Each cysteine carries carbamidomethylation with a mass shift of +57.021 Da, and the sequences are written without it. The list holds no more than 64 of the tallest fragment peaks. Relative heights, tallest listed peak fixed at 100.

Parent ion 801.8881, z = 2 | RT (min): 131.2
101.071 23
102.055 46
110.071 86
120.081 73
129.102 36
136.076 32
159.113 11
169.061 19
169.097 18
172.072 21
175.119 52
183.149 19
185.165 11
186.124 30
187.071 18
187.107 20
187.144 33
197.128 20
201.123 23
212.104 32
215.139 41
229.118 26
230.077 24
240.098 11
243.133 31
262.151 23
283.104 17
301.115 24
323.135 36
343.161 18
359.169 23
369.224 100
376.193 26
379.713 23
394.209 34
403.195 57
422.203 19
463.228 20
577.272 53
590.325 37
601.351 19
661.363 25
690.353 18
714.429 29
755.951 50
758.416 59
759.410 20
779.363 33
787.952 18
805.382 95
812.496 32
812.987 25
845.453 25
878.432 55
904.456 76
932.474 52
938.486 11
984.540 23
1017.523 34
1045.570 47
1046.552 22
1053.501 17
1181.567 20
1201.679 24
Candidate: [Gln->pyro-Glu]-QPNVQDFQFFPPR
Estimated probability: 99%
PTMs: cyclisation to pyroglutamate on the N-terminus; Error: -0.6 ppm; Matched intensity: 18%; Bond coverage: 5 of 12; Measured neutral mass: 1601.762 Da
Peak assignments: 101.071 = Imm-Q, 120.081 = Imm-F, 175.119 = y1+, 323.135 = b3+, 369.224 = y3+, 394.209 = a4+, 422.203 = b4+, 938.486 = y7+, 1181.567 = y9+

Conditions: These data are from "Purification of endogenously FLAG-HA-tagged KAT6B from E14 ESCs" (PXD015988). In terms of species, the sample is from Mus musculus. Recorded for this sample: strain: E14 embryonic stem cells; material: nuclear extract; genotype: endogenous N-terminal FLAG-HA-tagged Kat6b; treatment: FLAG affinity purification, bait KAT6B; extract: anti-FLAG pull-down eluate, in-gel trypsin digest. Digestion protease: trypsin. Setup: Orbitrap Fusion Lumos, HCD.